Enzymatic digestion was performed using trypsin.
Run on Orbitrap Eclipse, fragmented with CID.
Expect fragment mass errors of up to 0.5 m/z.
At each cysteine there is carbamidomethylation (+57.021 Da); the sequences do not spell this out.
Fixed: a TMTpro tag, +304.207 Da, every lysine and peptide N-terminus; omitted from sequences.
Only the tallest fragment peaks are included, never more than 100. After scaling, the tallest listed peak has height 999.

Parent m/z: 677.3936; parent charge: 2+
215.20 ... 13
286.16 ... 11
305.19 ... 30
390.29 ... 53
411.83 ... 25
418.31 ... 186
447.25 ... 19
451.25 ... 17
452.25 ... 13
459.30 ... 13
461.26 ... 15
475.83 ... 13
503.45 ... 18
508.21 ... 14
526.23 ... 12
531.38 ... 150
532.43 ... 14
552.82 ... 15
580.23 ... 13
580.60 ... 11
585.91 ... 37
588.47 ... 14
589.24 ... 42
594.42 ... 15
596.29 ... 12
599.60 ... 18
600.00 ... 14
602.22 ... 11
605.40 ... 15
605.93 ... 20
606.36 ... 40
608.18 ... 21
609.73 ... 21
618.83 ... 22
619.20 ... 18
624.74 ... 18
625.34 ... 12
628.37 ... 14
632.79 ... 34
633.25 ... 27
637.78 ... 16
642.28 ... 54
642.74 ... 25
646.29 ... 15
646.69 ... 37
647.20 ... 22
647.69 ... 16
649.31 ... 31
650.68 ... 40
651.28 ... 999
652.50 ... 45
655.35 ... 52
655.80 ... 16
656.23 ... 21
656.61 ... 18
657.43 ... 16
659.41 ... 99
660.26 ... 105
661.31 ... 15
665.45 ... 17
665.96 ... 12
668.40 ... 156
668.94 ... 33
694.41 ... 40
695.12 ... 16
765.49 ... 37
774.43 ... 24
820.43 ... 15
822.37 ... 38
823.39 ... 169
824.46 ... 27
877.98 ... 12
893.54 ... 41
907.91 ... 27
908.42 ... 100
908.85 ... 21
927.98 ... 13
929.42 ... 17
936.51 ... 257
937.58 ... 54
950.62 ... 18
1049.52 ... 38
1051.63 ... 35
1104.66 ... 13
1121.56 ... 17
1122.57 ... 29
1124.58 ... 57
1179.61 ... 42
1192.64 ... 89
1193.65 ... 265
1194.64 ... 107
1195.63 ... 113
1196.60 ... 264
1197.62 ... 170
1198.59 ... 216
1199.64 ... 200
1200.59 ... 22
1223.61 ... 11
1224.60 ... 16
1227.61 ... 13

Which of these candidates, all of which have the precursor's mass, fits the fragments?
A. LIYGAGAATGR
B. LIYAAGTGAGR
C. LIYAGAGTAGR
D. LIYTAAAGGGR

Candidate C, LIYAGAGTAGR. b and y ions matched: 12 for A, 14 for B, 16 for C and 10 for D.

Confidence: 0.99
What each peak is: 390.29: a1+, 418.31: b1+, 531.38: b2+, 532.43: b2+ isotope, 589.24: y7+, 642.28: y8-H2O+, 660.26: y8+, 661.31: y8+ isotope, 668.40: prec-H2O++, 694.41: b3+, 765.49: b4+, 822.37: b5+, 823.39: y9+, 824.46: y9+ isotope, 893.54: b6+, 936.51: y10+, 937.58: y10+ isotope, 1051.63: b8+, 1122.57: b9+, 1179.61: b10+